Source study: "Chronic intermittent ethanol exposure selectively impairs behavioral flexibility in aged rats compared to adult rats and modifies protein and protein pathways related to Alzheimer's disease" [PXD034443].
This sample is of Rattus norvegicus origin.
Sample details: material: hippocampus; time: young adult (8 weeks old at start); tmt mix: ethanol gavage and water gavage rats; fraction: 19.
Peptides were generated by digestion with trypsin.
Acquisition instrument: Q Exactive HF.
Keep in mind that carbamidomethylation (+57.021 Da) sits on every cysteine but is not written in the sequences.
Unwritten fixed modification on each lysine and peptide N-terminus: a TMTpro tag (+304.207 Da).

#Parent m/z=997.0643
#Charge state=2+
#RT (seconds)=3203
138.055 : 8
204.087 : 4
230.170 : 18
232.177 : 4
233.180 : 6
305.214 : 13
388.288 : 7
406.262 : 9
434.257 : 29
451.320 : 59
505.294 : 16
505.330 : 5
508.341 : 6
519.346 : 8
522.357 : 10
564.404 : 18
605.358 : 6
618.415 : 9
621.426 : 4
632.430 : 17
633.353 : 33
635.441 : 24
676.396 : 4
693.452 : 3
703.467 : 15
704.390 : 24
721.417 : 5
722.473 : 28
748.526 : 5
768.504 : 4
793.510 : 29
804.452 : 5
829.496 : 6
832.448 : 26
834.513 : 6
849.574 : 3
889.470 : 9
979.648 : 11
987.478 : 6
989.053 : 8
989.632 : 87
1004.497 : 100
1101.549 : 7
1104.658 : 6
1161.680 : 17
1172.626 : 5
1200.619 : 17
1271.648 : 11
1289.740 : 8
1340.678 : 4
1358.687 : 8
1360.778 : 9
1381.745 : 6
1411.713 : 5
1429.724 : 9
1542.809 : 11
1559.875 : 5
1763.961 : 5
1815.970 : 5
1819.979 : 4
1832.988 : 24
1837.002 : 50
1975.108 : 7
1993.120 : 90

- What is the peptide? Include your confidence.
  EAQAQGDPVASAIK
Posterior probability: 99%

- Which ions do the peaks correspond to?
  b7 1004.497
precursor 1993.120
y7 989.632
y1 451.320
b3 633.353
b1 434.257
y5 793.510
y4 722.473
b5 832.448
b4 704.390
y3 635.441
y2 564.404
b9 1200.619
y9 1161.680
b2 505.294
cleaved tag 305.214
b13 1542.809
b10 1271.648
y11 1360.778
b6 889.470
a1 406.262
y3-NH3 618.415
b12 1429.724
y10 1289.740
b11 1358.687
b8 1101.549
b7-NH3 987.478
a3 605.358
y8 1104.658
a5 804.452
a9 1172.626
b12-H2O 1411.713
y13 1559.875
a4 676.396
b11-H2O 1340.678

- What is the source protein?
  Ribosome quality control complex subunit NEMF (Nemf, A0A8I6A9M7), residues 385 to 398 (not unique: other genes encoding it, 1).

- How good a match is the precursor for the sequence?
  By calculation the m/z is 997.0641, which means an error of +0.2 ppm.